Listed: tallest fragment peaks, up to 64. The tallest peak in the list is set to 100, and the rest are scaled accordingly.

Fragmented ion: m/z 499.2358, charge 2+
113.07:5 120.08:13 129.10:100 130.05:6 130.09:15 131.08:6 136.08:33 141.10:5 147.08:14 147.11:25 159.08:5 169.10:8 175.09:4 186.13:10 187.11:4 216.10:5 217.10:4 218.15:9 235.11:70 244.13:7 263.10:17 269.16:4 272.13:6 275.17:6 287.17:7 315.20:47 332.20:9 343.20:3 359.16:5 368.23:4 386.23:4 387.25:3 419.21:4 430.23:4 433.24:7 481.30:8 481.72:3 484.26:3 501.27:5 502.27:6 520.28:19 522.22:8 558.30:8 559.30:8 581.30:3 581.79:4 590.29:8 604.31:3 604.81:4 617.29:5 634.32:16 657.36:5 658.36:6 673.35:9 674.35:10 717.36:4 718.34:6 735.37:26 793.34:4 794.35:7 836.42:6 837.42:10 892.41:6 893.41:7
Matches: {"DFTNSTGKQ": "99%"}
PTMs: none; Calculated monoisotopic mass: 996.4512 Da; Matched intensity: 32%; Order not fixed by the main ion series: D1-F2
Fragment assignments:
147.08	y1
275.17	y2
332.20	y3
433.24	y4
520.28	y5
634.32	y6
735.37	y7
263.10	b2
130.05	y1-NH3
502.27	y5-H2O
617.29	y6-NH3
717.36	y7-H2O
718.34	y7-NH3
235.11	a2
120.08	Imm-F
Another precursor seems to contribute: GTKVDGVYDKDPAK, charge 3, m/z 498.26; its peaks: y1 147.11, b2 159.08, y2 218.15, b3 287.17, y3 315.20, y4 430.23, b5 501.27, b7 657.36, y7 836.42

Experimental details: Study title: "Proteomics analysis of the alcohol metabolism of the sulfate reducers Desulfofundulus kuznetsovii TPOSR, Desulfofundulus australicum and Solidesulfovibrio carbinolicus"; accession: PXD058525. Sample conditions: material: cells; genotype: wild type; treatment: electron donor: ethanol; dose: 20 mM; medium: sulfate basal medium with cobalt and vitamin B12; time: mid-exponential phase. Protease for the digest: trypsin. For these measurements the instrument was Orbitrap Exploris 480 and fragmentation was done by HCD.